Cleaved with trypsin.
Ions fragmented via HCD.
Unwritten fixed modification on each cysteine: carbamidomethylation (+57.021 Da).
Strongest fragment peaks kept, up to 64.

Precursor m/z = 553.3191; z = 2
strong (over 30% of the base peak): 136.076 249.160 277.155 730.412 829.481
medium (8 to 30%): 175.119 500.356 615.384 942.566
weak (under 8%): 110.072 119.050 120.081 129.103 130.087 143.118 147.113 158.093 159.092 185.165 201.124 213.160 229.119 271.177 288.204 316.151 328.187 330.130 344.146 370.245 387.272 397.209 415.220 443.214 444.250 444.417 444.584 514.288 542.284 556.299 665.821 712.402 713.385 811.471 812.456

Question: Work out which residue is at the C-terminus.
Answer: Arginine, R.

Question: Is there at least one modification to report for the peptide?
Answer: Yes. Mods: deamidation on N4.

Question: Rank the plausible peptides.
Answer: YLVN(deam)DLVLR (prob. 0.99)

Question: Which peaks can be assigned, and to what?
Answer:
mz,ion
175.119,y(1)
288.204,y(2)
387.272,y(3)
500.356,y(4)
615.384,y(5)
730.412,y(6)
829.481,y(7)
942.566,y(8)
277.155,b(2)
158.093,y(1)-NH3
271.177,y(2)-NH3
370.245,y(3)-NH3
712.402,y(6)-H2O
713.385,y(6)-NH3
811.471,y(7)-H2O
812.456,y(7)-NH3
249.160,a(2)
185.165,internal LV-CO
201.124,internal DL-CO
213.160,internal LV
229.119,internal DL
328.187,internal LVN(deam)
330.130,internal VN(deam)D
344.146,internal N(deam)DL
443.214,internal LVN(deam)D
136.076,Imm-Y

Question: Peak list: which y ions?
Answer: y1, y2, y3, y4, y5, y6, y7 and y8.

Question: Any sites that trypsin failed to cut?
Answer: Count: 0.